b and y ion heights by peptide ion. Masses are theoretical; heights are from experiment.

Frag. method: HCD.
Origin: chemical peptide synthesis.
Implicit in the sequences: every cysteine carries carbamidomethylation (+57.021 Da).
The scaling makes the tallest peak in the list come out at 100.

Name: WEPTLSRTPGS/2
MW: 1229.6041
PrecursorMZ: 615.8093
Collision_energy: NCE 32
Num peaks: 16
106.050 1 y1
260.124 7 y3
316.129 19 b2
361.172 1 y4
409.722 1 y8(2+)
458.248 58 y9(2+)
517.273 5 y5
522.770 1 y10(2+)
604.305 22 y6
627.314 1 b5
717.389 32 y7
818.437 29 y8
870.447 1 b7
915.489 100 y9
971.495 1 b8
1044.532 4 y10

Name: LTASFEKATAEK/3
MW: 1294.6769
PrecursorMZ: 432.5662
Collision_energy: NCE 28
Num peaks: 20
147.113 13 y1
215.139 16 b2
276.155 4 y2
324.190 1 y6(2+)
347.193 4 y3
388.711 2 y7(2+)
448.240 6 y4
462.245 17 y8(2+)
505.761 47 y9(2+)
519.277 13 y5
520.277 3 b5
541.280 90 y10(2+)
575.293 2 b11(2+)
591.804 100 y11(2+)
647.372 14 y6
776.415 12 y7
777.414 5 b7
923.483 9 y8
1010.515 14 y9
1081.552 1 y10

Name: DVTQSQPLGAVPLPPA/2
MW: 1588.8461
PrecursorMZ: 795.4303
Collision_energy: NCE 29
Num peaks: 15
187.108 21 y2
215.103 3 b2
284.160 100 y3
316.150 3 b3
444.209 2 b4
494.297 9 y5
531.241 2 b5
593.366 2 y6
659.299 5 b6
869.436 4 b8
926.458 2 b9
931.561 8 y10
997.495 6 b10
1096.563 7 b11
1306.700 3 b13

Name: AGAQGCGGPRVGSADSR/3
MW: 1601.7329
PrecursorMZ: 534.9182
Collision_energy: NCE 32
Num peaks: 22
129.066 11 b2
175.119 1 y1
200.103 15 b3
262.151 36 y2
328.162 3 b4
377.178 1 y3
385.183 1 b5
424.223 1 y8(2+)
448.215 1 y4
472.749 4 y9(2+)
501.260 5 y10(2+)
529.771 16 y11(2+)
535.247 3 y5
592.269 3 y6
609.786 14 y12(2+)
638.297 100 y13(2+)
671.302 1 b15(2+)
691.337 1 y7
702.326 33 y14(2+)
737.844 10 y15(2+)
756.309 1 b9
766.355 13 y16(2+)

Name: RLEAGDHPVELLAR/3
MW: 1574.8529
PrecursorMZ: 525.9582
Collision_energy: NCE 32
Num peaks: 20
175.119 9 y1
246.156 3 y2
359.240 6 y3
390.193 32 b7(2+)
399.248 58 y7(2+)
438.720 4 b8(2+)
467.777 4 y8(2+)
472.324 16 y4
488.254 7 b9(2+)
527.294 3 b5
552.775 15 b10(2+)
589.320 1 y11(2+)
601.367 64 y5
609.317 9 b11(2+)
642.321 100 b6
665.859 4 b12(2+)
700.435 35 y6
710.383 3 y13(2+)
779.379 59 b7
797.488 69 y7

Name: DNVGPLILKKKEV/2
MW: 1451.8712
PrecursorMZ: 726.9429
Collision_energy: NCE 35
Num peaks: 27
118.086 1 y1
230.077 100 b2
247.129 1 y2
329.146 11 b3
375.224 13 y3
386.167 5 b4
429.295 1 y7(2+)
483.220 1 b5
485.837 1 y8(2+)
503.319 14 y4
534.363 10 y9(2+)
562.874 19 y10(2+)
596.304 2 b6
603.882 3 b11(2+)
612.408 5 y11(2+)
631.414 12 y5
668.403 3 b12(2+)
669.429 2 y12(2+)
709.388 2 b7
744.498 13 y6
857.582 6 y7
970.666 2 y8
1067.719 7 y9
1078.662 2 b10
1124.740 11 y10
1206.757 1 b11
1223.809 1 y11

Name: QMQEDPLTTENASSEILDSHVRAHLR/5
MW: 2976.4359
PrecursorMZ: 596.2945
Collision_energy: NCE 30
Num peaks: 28
175.119 8 y1
260.106 7 b2
325.858 1 y8(3+)
388.165 5 b3
401.895 5 y10(3+)
425.262 1 y3
439.590 6 y11(3+)
444.767 3 y7(2+)
488.283 51 y8(2+)
496.299 2 y4
511.615 2 y13(3+)
517.208 8 b4
545.797 57 y9(2+)
564.304 2 y15(3+)
602.339 100 y10(2+)
632.234 40 b5
645.333 1 y17(3+)
658.881 64 y11(2+)
723.402 34 y12(2+)
729.287 21 b6
766.918 51 y13(2+)
810.434 74 y14(2+)
842.371 11 b7
845.953 27 y15(2+)
902.974 37 y16(2+)
943.419 2 b8
967.496 18 y17(2+)
1018.019 2 y18(2+)

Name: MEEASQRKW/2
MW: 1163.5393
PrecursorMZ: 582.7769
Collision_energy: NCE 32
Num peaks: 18
205.097 8 y1
261.090 61 b2
333.192 4 y2
352.696 4 y5(2+)
388.214 8 y6(2+)
390.133 23 b3
452.735 30 y7(2+)
461.170 5 b4
480.732 3 b8(2+)
489.293 9 y3
517.257 29 y8(2+)
617.352 13 y4
704.384 56 y5
775.421 65 y6
832.362 5 b7
904.464 100 y7
960.457 8 b8
1033.506 34 y8

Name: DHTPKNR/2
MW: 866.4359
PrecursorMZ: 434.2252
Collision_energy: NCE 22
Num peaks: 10
175.119 4 y1
253.093 72 b2
289.162 2 y2
308.182 6 y5(2+)
354.141 45 b3
376.712 100 y6(2+)
417.257 1 y3
514.310 98 y4
615.357 69 y5
693.331 1 b6

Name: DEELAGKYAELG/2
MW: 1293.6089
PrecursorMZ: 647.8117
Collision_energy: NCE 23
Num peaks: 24
189.123 55 y2
245.077 47 b2
318.166 7 y3
372.182 2 b7(2+)
374.119 82 b3
389.203 1 y4
453.714 1 b8(2+)
487.203 37 b4
489.232 6 b9(2+)
525.777 3 y10(2+)
552.266 2 y5
553.754 26 b10(2+)
558.241 31 b5
610.296 13 b11(2+)
615.262 4 b6
680.361 6 y6
737.383 59 y7
743.357 3 b7
808.420 67 y8
906.420 7 b8
921.504 24 y9
977.457 16 b9
1050.547 12 y10
1106.500 100 b10

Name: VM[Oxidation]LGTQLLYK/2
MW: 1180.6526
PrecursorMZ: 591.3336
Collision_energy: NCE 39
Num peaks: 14
147.113 90 y1
247.111 100 b2
310.176 91 y2
360.195 8 b3
423.260 47 y3
468.282 27 y8(2+)
518.264 7 b5
536.344 32 y4
664.403 13 y5
759.407 5 b7
765.451 16 y6
822.472 90 y7
935.556 75 y8
1082.591 8 y9

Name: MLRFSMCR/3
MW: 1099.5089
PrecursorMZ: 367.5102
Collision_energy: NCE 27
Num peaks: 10
175.119 8 y1
201.120 2 b3(2+)
335.150 8 y2
401.233 1 b3
428.699 19 y6(2+)
466.190 6 y3
485.241 100 y7(2+)
553.222 5 y4
635.333 4 b5
700.291 6 y5